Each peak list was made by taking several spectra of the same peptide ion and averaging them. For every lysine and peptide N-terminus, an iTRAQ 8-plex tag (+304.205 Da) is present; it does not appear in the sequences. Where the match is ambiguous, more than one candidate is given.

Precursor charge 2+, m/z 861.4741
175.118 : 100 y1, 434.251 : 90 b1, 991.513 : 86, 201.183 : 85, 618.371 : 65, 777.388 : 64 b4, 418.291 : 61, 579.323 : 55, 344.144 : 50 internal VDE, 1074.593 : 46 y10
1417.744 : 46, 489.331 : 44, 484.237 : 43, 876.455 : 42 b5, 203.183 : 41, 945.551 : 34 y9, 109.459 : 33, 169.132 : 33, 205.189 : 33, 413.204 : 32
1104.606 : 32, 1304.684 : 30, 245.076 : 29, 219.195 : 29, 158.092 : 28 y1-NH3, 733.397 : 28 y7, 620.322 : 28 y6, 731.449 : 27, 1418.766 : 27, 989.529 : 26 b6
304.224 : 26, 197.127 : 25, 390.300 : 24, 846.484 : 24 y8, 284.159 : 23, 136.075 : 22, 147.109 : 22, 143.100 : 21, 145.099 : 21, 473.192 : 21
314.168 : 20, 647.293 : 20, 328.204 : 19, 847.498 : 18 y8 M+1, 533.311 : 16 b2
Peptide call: EVDEVLLVGGMTR
Confidence in the match: 0.99
Other candidates: -
Mods: only the fixed ones | Chemical formula: C67[13C]7H128N19[15N]O24S

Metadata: organism=Arabidopsis thaliana. Fragmentation: HCD.